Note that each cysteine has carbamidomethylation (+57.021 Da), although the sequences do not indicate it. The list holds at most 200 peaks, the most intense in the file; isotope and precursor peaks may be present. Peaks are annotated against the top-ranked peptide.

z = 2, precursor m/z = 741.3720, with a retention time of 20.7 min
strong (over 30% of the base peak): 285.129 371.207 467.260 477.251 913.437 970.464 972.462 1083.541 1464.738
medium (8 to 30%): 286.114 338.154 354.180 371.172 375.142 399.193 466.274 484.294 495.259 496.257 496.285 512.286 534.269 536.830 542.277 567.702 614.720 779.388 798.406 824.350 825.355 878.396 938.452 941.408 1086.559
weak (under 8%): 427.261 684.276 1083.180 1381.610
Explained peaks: 798.41 (y7), 913.44 (y8 +D), 970.46 (y9 +G), 1083.54 (y10 +L), 542.28 (y10 2+), 286.11 (b4), 399.19 (b5 +L), 512.29 (b6 +L), 495.26 (b6-NH3)
What it could be:
* GGGNLLGDEQSGHIK [probable]
Modified residues: none | Formula: C61H100N20O23 | Theoretical neutral mass: 1480.7270 Da | Backbone bonds with an ion: 5 of 14 | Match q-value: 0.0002 | From protein: Transcription-repair-coupling factor (mfd, A0A0H3C9F5) | Precursor neutral mass: 1480.729 Da | Residues the ladder does not order: G1-N4, E9-K15

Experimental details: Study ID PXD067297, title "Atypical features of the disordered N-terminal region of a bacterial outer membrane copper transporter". The specimen is from Caulobacter vibrioides NA1000. Recorded for this sample: strain: NA1000; medium: PYE. Proteins were digested with trypsin. Spectrometer: timsTOF Pro.